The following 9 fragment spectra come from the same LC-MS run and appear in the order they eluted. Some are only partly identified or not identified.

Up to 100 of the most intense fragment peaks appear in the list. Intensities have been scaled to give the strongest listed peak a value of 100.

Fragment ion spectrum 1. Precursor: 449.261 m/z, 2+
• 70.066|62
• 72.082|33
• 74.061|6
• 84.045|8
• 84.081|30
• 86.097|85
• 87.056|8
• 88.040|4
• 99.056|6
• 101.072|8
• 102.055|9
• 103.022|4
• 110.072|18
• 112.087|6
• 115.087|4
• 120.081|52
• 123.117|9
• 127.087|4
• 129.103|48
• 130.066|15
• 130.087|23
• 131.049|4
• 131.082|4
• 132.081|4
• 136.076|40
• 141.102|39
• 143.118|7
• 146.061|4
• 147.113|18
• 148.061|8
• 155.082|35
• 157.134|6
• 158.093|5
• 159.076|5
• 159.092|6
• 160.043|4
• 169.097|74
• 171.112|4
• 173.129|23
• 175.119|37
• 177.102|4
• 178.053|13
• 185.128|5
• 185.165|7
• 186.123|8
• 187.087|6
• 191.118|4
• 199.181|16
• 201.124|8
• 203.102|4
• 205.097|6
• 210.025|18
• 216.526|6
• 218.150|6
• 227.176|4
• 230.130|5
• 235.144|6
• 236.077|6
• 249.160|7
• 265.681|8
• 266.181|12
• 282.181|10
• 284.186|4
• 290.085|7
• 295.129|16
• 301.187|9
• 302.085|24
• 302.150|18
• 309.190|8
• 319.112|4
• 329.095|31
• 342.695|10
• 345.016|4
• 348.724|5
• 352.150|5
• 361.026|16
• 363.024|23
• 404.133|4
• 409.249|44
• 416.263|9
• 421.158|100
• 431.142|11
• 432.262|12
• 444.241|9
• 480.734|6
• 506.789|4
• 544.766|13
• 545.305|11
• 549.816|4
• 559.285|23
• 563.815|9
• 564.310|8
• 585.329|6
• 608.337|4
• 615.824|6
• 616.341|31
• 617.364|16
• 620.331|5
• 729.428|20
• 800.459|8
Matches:
- PAIAEAVAR (confidence 0.99)
Mods: none | Species: Ectocarpus siliculosus | Precursor neutral mass: 896.507 Da | Cleavage: one end was not made by the enzyme
Explained peaks:
* 175.119 = y(1)
* 416.263 = y(4)
* 545.305 = y(5)
* 616.341 = y(6)
* 729.428 = y(7)
* 800.459 = y(8)
* 169.097 = b(2)
* 282.181 = b(3)
* 158.093 = y(1)-NH3
* 141.102 = a(2)
* 70.066 = imm P
* 72.082 = imm V
* 84.045 = imm E-H2O
* 86.097 = imm L/I
* 102.055 = imm E
* 112.087 = imm R-NH3

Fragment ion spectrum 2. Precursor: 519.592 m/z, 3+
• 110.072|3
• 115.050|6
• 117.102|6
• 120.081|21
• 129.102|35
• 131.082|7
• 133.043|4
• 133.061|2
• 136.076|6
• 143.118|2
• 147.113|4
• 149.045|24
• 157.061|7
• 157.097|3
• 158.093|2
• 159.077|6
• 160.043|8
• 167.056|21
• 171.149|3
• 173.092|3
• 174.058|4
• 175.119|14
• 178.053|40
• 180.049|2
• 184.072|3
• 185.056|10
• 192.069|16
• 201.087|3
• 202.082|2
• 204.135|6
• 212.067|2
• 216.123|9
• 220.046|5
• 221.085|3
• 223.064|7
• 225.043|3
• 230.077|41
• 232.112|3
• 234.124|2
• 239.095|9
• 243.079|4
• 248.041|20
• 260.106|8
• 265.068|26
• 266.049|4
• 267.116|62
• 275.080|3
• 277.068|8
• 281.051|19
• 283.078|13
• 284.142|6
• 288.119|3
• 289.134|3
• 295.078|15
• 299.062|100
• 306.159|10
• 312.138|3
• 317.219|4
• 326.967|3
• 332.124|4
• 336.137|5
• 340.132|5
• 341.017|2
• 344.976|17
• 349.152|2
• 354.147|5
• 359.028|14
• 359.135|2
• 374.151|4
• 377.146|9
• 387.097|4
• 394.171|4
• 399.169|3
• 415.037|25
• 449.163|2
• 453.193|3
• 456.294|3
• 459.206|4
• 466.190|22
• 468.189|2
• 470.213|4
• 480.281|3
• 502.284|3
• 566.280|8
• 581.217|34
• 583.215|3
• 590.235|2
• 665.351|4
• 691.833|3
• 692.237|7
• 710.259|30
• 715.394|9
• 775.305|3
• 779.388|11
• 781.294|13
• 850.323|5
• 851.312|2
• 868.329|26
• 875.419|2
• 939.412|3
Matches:
- GVEDKEASNFYLGK (confidence 0.30)
Precursor neutral mass: 1555.754 Da
Explained peaks:
* 147.113 = y(1)
* 204.135 = y(2)
* 317.219 = y(3)
* 480.281 = y(4)
* 157.097 = b(2)
* 691.833 = y(12)-H2O²⁺
* 129.102 = a(2)
* 120.081 = imm F
* 136.076 = imm Y

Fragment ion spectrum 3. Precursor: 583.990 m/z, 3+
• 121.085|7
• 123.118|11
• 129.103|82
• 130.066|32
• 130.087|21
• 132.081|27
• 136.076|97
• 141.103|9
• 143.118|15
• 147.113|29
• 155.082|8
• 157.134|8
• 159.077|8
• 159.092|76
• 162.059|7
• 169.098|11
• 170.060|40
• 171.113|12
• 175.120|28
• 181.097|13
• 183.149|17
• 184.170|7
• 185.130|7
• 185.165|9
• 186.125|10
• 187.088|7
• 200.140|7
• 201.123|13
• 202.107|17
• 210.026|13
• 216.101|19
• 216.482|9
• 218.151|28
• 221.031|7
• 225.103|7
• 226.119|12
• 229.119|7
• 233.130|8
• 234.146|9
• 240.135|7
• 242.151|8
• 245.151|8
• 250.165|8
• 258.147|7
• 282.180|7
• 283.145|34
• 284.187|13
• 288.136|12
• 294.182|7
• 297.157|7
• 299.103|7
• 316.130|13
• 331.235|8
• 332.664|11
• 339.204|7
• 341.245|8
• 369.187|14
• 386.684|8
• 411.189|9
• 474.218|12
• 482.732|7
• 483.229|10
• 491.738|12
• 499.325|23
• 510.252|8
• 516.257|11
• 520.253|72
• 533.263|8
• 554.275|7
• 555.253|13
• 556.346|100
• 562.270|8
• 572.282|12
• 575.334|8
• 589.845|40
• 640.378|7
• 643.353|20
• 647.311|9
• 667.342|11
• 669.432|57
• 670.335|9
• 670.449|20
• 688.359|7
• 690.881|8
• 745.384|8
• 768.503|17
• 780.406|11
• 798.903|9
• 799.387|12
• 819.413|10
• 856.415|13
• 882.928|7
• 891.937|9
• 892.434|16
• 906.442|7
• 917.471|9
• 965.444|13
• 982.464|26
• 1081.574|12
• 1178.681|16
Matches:
- WEGKAPPSEVLGPALAK (confidence 0.99)
Mods: none | Species: Ectocarpus siliculosus | Precursor neutral mass: 1748.948 Da | Cleavage: one end was not made by the enzyme
Explained peaks:
* 147.113 = y(1)
* 218.151 = y(2)
* 331.235 = y(3)
* 499.325 = y(5)
* 250.165 = y(5)²⁺
* 556.346 = y(6)
* 669.432 = y(7)
* 768.503 = y(8)
* 1178.681 = y(12)
* 589.845 = y(12)²⁺
* 316.130 = b(2)
* 572.282 = b(5)
* 982.464 = b(9)
* 491.738 = b(9)²⁺
* 129.103 = y(1)-H2O
* 130.087 = y(1)-NH3
* 200.140 = y(2)-H2O
* 201.123 = y(2)-NH3
* 554.275 = b(5)-H2O
* 555.253 = b(5)-NH3
* 965.444 = b(9)-NH3
* 482.732 = b(9)-H2O²⁺
* 288.136 = a(2)
* 226.119 = int GPA
* 282.180 = int PAL
* 339.204 = int LGPA
* 411.189 = int PPSE
* 159.092 = imm W

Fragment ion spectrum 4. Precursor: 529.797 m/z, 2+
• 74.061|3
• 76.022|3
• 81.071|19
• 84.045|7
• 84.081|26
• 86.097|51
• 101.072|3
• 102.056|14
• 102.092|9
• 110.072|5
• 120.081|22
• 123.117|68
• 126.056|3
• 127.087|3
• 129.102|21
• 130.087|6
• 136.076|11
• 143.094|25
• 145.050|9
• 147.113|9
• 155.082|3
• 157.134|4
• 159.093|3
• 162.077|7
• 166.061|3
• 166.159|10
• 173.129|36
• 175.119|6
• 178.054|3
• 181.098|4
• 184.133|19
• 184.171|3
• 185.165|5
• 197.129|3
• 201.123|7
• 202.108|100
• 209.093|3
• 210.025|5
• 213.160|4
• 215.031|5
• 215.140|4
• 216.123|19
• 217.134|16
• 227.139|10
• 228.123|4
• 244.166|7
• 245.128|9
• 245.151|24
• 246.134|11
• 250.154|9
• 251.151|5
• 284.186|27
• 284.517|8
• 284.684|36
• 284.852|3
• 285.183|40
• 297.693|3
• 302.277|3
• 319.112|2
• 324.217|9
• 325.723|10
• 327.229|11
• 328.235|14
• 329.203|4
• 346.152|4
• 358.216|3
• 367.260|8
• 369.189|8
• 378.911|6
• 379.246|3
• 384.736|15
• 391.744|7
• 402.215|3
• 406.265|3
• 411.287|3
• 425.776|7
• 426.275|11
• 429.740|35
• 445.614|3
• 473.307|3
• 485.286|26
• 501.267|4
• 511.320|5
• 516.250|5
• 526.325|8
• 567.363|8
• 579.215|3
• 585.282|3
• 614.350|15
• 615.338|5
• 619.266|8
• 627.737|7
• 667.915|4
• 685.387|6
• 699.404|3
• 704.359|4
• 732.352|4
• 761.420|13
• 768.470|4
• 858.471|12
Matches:
- SIPFLEQPK (confidence 0.85)
Mods: none | Species: Ectocarpus siliculosus | Precursor neutral mass: 1057.579 Da | Cleavage: one end was not made by the enzyme
Explained peaks:
* 147.113 = y(1)
* 244.166 = y(2)
* 501.267 = y(4)
* 614.350 = y(5)
* 761.420 = y(6)
* 858.471 = y(7)
* 429.740 = y(7)²⁺
* 201.123 = b(2)
* 129.102 = y(1)-H2O
* 130.087 = y(1)-NH3
* 227.139 = y(2)-NH3
* 173.129 = a(2)
* 358.216 = int IPF
* 84.045 = imm E-H2O
* 84.081 = imm K-NH3
* 86.097 = imm L/I
* 101.072 = imm Q
* 102.056 = imm E
* 120.081 = imm F

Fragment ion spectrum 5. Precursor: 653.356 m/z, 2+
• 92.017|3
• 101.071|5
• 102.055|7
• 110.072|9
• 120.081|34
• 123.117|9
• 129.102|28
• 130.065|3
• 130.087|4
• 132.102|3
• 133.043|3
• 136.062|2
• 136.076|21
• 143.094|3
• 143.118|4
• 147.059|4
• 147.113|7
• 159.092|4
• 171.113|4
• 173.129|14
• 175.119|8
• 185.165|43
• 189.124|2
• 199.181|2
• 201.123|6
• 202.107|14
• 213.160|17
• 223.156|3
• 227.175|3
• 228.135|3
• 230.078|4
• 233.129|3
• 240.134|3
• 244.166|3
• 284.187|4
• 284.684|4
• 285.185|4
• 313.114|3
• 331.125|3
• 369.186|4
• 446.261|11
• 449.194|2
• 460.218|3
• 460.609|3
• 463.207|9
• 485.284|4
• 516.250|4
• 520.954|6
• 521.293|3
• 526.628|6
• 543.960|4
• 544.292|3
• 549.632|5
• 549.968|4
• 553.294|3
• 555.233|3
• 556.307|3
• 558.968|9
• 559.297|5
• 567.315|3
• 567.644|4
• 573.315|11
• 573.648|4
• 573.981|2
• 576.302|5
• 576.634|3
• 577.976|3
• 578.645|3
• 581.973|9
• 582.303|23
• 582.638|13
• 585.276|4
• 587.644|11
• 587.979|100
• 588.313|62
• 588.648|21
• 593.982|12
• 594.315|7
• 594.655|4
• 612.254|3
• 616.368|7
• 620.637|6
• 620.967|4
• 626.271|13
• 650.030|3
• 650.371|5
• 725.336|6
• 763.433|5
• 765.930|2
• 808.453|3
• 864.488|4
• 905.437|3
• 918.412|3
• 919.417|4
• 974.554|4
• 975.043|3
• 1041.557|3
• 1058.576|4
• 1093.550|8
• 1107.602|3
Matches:
- VINDTFGLKEGL (confidence 0.85)
Mods: none | Precursor neutral mass: 1304.697 Da | Cleavage: one end was not made by the enzyme
Explained peaks:
* 132.102 = y(1)
* 189.124 = y(2)
* 446.261 = y(4)
* 616.368 = y(6)
* 763.433 = y(7)
* 864.488 = y(8)
* 1093.550 = y(10)
* 213.160 = b(2)
* 559.297 = b(10)²⁺
* 171.113 = y(2)-H2O
* 185.165 = a(2)
* 102.055 = imm E
* 120.081 = imm F

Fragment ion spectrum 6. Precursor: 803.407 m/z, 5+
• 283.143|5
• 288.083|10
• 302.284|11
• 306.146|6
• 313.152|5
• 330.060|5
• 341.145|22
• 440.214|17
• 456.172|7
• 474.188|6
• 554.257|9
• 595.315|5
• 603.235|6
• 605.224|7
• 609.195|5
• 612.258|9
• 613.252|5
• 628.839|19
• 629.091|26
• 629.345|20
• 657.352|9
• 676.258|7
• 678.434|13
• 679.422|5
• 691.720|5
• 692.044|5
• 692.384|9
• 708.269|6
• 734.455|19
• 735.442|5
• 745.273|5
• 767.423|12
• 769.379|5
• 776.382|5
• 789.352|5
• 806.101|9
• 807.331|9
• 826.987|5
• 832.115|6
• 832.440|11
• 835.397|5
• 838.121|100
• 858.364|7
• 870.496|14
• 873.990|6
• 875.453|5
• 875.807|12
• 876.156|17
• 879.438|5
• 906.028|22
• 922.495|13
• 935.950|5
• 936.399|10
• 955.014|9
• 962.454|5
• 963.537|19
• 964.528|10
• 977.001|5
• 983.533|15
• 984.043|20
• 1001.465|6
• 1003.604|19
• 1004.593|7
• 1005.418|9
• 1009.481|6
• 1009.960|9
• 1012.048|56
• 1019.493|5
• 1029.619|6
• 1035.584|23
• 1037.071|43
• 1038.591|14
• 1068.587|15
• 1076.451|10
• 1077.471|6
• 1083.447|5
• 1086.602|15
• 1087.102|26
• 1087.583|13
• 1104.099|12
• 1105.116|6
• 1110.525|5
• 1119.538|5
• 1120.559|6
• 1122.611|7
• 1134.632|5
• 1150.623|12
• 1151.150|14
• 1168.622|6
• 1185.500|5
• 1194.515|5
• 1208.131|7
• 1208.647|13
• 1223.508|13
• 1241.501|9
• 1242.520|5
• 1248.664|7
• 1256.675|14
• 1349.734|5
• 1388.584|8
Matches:
- DGDFC(pam)VVEFTGFLPDGAVFDASNAPGRKPIAFQLGKR (confidence 0.70)
Precursor neutral mass: 4011.999 Da
Explained peaks:
* 1029.619 = y(9)
* 734.455 = y(13)²⁺
* 826.987 = y(15)²⁺
* 870.496 = y(16)²⁺
* 906.028 = y(17)²⁺
* 963.537 = y(18)²⁺
* 1037.071 = y(19)²⁺
* 691.720 = y(19)³⁺
* 1086.602 = y(20)²⁺
* 1150.623 = y(22)²⁺
* 767.423 = y(22)³⁺
* 1208.131 = y(23)²⁺
* 1256.675 = y(24)²⁺
* 838.121 = y(24)³⁺
* 875.807 = y(25)³⁺
* 288.083 = b(3)
* 609.195 = b(5)
* 708.269 = b(6)
* 807.331 = b(7)
* 1083.447 = b(9)
* 1241.501 = b(11)
* 1388.584 = b(12)
* 955.014 = y(18)-NH3²⁺
* 1223.508 = b(11)-H2O
* 306.146 = int FTG
* 341.145 = int PDGA
* 440.214 = int PDGAV
* 1087.102 = y(20)²⁺ iso1

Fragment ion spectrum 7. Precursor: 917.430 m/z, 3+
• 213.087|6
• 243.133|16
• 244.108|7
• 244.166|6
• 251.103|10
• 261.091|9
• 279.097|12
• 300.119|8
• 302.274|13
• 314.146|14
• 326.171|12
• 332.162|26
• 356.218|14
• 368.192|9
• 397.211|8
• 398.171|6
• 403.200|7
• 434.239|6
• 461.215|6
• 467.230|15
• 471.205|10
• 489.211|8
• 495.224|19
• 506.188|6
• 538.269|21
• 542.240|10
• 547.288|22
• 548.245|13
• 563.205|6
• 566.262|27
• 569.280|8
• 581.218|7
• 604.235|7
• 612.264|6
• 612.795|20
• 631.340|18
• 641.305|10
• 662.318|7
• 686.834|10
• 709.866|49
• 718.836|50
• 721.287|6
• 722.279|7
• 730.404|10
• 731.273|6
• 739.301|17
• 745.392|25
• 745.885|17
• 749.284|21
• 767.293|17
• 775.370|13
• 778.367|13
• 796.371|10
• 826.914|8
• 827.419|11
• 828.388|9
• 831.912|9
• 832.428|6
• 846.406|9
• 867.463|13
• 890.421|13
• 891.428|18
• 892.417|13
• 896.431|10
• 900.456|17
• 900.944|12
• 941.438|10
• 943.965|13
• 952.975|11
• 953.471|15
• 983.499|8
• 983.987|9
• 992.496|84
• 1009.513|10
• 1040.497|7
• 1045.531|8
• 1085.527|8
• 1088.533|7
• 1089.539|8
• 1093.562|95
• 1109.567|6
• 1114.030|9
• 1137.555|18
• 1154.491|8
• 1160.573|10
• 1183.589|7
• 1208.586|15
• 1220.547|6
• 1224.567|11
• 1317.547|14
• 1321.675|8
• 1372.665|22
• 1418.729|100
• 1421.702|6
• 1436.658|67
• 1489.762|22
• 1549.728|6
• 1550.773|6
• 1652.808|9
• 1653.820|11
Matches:
- YDSGTGWPSFYAPIDPEHVIERVD (confidence 0.99)
Mods: none | Species: Ectocarpus siliculosus | Precursor neutral mass: 2749.268 Da | Cleavage: one end was not made by the enzyme
Explained peaks:
* 631.340 = y(5)
* 730.404 = y(6)
* 867.463 = y(7)
* 434.239 = y(7)²⁺
* 1093.562 = y(9)
* 547.288 = y(9)²⁺
* 1208.586 = y(10)
* 1321.675 = y(11)
* 1418.729 = y(12)
* 709.866 = y(12)²⁺
* 1489.762 = y(13)
* 745.392 = y(13)²⁺
* 1652.808 = y(14)
* 826.914 = y(14)²⁺
* 900.456 = y(15)²⁺
* 943.965 = y(16)²⁺
* 992.496 = y(17)²⁺
* 1085.527 = y(18)²⁺
* 1114.030 = y(19)²⁺
* 279.097 = b(2)
* 581.218 = b(6)
* 767.293 = b(7)
* 983.499 = y(17)-H2O²⁺
* 983.987 = y(17)-NH3²⁺
* 261.091 = b(2)-H2O
* 506.188 = b(5)-H2O
* 563.205 = b(6)-H2O
* 749.284 = b(7)-H2O
* 251.103 = a(2)
* 739.301 = a(7)
* 213.087 = int DP
* 243.133 = int IE
* 244.108 = int GW
* 326.171 = int PID
* 332.162 = int PSF
* 398.171 = int SFY
* 495.224 = int PSFY
* 566.262 = int PSFYA
* 827.419 = y(14)²⁺ iso1
* 1653.820 = y(14) iso1

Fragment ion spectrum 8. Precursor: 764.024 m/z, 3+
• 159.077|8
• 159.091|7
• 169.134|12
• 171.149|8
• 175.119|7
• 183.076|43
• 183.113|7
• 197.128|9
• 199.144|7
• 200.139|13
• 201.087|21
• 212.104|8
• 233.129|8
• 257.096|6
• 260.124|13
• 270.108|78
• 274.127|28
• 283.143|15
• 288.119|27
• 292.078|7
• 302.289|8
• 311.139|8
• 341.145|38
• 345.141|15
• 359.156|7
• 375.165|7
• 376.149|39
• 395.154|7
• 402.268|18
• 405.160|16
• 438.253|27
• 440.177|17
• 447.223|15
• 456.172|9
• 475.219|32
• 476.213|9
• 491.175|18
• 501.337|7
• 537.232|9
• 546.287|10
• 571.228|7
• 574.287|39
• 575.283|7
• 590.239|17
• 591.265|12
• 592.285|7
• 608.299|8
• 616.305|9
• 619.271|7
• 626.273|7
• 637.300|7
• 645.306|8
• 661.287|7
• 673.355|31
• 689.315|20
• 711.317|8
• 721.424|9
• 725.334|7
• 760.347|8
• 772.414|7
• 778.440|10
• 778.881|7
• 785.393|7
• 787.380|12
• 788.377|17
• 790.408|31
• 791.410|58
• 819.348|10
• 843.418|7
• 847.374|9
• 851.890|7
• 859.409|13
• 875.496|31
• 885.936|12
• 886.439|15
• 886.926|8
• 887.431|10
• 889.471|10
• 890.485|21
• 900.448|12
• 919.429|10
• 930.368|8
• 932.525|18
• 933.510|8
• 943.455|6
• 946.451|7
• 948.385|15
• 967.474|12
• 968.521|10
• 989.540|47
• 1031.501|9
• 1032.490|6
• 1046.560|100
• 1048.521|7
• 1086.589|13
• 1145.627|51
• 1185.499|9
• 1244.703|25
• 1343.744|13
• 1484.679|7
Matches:
- IC(cam)MLAAFGQITQHFTHWND (confidence 0.45)
Precursor neutral mass: 2289.050 Da
Explained peaks:
* 571.228 = y(4)
* 819.348 = y(6)
* 1185.499 = y(9)
* 886.926 = y(15)²⁺
* 943.455 = y(16)²⁺
* 274.127 = b(2)
* 405.160 = b(3)
* 159.091 = imm W
* 887.431 = y(15)²⁺ iso1

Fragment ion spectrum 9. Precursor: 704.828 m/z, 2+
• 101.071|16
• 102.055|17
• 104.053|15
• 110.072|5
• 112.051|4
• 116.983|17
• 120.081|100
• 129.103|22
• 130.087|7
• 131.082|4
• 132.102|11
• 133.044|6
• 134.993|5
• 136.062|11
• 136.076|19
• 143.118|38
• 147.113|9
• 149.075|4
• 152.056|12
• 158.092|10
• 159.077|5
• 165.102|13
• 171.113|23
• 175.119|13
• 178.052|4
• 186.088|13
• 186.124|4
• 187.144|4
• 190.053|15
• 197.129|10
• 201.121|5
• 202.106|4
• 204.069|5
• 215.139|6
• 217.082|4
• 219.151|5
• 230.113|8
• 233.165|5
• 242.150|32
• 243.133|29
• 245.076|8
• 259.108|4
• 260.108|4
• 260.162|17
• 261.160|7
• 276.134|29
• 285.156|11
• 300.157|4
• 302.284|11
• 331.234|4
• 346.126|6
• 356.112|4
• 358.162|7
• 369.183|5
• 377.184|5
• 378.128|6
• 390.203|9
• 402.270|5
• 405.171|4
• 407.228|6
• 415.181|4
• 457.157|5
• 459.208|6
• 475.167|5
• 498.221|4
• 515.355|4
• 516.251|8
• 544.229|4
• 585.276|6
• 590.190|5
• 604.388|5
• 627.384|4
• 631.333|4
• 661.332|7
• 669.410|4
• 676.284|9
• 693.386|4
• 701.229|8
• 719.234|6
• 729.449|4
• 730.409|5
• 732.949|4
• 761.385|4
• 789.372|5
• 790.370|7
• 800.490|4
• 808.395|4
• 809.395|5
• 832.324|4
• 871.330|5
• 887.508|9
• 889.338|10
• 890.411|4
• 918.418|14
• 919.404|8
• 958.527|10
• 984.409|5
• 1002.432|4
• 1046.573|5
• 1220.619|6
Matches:
- GIEDETDEIFQL (confidence 0.99)
Mods: none | Species: Ectocarpus siliculosus | Precursor neutral mass: 1407.641 Da | Cleavage: one end was not made by the enzyme
Explained peaks:
* 132.102 = y(1)
* 260.162 = y(2)
* 407.228 = y(3)
* 171.113 = b(2)
* 300.157 = b(3)
* 415.181 = b(4)
* 544.229 = b(5)
* 889.338 = b(8)
* 1002.432 = b(9)
* 242.150 = y(2)-H2O
* 243.133 = y(2)-NH3
* 390.203 = y(3)-NH3
* 631.333 = y(5)-H2O
* 871.330 = b(8)-H2O
* 984.409 = b(9)-H2O
* 143.118 = a(2)
* 346.126 = int DET
* 358.162 = int IED
* 459.208 = int TDEI
* 475.167 = int EDET
* 101.071 = imm Q
* 102.055 = imm E
* 120.081 = imm F

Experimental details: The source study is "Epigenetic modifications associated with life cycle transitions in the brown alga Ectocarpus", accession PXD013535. The sample was sourced from Ectocarpus siliculosus. Experimental condition: strain: Ec32; material: histones from isolated nuclei; extract: acid-extracted histones, SDS-PAGE gel band, protease digest. Digest: trypsin. The instrument was Q Exactive HF-X, and the fragmentation method was HCD.